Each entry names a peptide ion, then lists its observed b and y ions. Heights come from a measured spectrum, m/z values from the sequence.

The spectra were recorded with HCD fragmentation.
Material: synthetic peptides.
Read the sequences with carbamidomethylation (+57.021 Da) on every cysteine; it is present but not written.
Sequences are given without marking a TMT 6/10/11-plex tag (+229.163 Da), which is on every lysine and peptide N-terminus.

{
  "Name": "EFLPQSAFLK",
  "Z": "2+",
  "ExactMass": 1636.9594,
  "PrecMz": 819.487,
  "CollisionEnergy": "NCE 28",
  "MZ": [359.213, 376.276, 489.360, 506.281, 510.308, 566.850, 619.365, 636.428, 707.465, 716.418, 794.497, 844.477, 922.556, 931.509, 1002.546, 1019.609, 1132.693, 1149.614, 1262.698, 1279.761],
  "i": [25, 25, 10, 35, 7, 3, 100, 10, 6, 2, 11, 6, 3, 3, 5, 77, 8, 4, 6, 8],
  "ion": ["b1", "y1", "y2", "b2", "y7++", "y8++", "b3", "y3", "y4", "b4", "y5", "b5", "y6", "b6", "b7", "y7", "y8", "b8", "b9", "y9"]
}

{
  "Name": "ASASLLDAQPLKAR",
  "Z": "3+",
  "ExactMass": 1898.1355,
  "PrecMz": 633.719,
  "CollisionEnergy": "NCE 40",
  "MZ": [175.119, 246.156, 301.207, 388.239, 407.279, 459.276, 471.308, 506.827, 546.308, 603.414, 620.882, 659.393, 677.424, 772.477, 813.551, 863.019, 887.504, 941.609, 958.541, 1012.646, 1086.599, 1127.673, 1240.757, 1353.842, 1440.874],
  "i": [42, 10, 29, 20, 52, 31, 7, 77, 100, 7, 5, 97, 5, 22, 92, 10, 98, 12, 20, 23, 16, 34, 10, 6, 6],
  "ion": ["y1", "y2", "b1", "b2", "y5++", "b3", "y6++", "y7++", "b4", "y3", "y9++", "b5", "y10++", "b6", "y5", "b13++", "b7", "y6", "b8", "y7", "b9", "y8", "y9", "y10", "y11"]
}

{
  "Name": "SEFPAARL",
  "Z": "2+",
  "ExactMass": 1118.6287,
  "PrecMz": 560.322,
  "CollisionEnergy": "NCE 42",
  "MZ": [132.102, 288.203, 317.202, 359.240, 430.277, 446.245, 494.774, 527.330, 593.313, 674.398, 690.366, 761.403, 803.441, 832.440],
  "i": [5, 5, 18, 3, 2, 64, 11, 16, 100, 21, 14, 33, 5, 14],
  "ion": ["y1", "y2", "b1", "y3", "y4", "b2", "b7++", "y5", "b3", "y6", "b4", "b5", "y7", "b6"]
}

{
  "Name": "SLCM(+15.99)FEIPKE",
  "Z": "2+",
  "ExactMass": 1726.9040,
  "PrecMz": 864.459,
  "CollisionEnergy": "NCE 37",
  "MZ": [317.202, 430.286, 505.318, 590.317, 602.371, 715.455, 737.352, 790.933, 844.498, 884.421, 991.566, 1013.463, 1126.547],
  "i": [25, 17, 4, 17, 100, 15, 3, 4, 6, 2, 5, 9, 4],
  "ion": ["b1", "b2", "y2", "b3", "y3", "y4", "b4", "b9++", "y5", "b5", "y6", "b6", "b7"]
}

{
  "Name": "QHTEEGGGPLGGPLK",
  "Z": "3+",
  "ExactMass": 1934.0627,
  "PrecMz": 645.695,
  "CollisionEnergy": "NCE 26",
  "MZ": [293.710, 298.671, 322.221, 350.731, 358.229, 363.193, 376.276, 427.714, 455.800, 456.225, 484.311, 484.735, 489.360, 495.288, 512.821, 513.246, 541.332, 561.773, 586.413, 596.335, 605.853, 618.315, 643.434, 646.825, 675.336, 700.456, 725.378, 780.404, 813.540, 854.421, 910.592, 911.442, 967.614, 968.464, 1025.485, 1081.657, 1235.622, 1292.643, 1349.665],
  "i": [27, 1, 5, 2, 2, 5, 19, 6, 42, 5, 11, 10, 8, 5, 2, 99, 3, 58, 63, 3, 2, 55, 60, 45, 40, 100, 7, 3, 11, 8, 10, 5, 2, 12, 41, 2, 3, 4, 8],
  "ion": ["y3++", "b3++", "y4++", "y5++", "b1", "b4++", "y1", "b5++", "y7++", "b6++", "y8++", "b7++", "y2", "b2", "y9++", "b8++", "y10++", "b9++", "y3", "b3", "y11++", "b10++", "y4", "b11++", "b12++", "y5", "b4", "b14++", "y6", "b5", "y7", "b6", "y8", "b7", "b8", "y10", "b10", "b11", "b12"]
}

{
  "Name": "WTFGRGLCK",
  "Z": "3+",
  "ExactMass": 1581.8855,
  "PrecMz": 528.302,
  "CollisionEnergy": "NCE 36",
  "MZ": [268.657, 325.199, 376.276, 416.250, 431.760, 439.248, 467.758, 517.297, 524.300, 533.805, 536.306, 584.329, 604.316, 649.390, 664.366, 706.412, 721.387, 1167.651],
  "i": [19, 5, 70, 27, 2, 35, 5, 36, 5, 14, 100, 58, 8, 18, 26, 78, 22, 3],
  "ion": ["y2++", "y3++", "y1", "b1", "y5++", "b5++", "b6++", "b2", "b7++", "y7++", "y2", "y8++", "b8++", "y3", "b3", "y4", "b4", "y8"]
}

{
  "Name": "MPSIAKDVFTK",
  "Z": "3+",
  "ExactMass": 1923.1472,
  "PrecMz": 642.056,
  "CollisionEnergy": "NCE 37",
  "MZ": [361.211, 376.276, 477.323, 543.841, 545.295, 598.376, 601.354, 624.392, 633.895, 650.889, 658.380, 690.437, 723.460, 729.417, 733.953, 774.947, 782.479, 838.487, 1195.745, 1201.702, 1266.782],
  "i": [56, 11, 11, 6, 5, 6, 37, 18, 11, 9, 4, 5, 23, 3, 6, 4, 100, 12, 1, 2, 3],
  "ion": ["b1", "y1", "y2", "b6++", "b3", "y6++", "b7++", "y3", "y7++", "b8++", "b4", "y8++", "y4", "b5", "y9++", "b10++", "y10++", "y5", "y6", "b7", "y7"]
}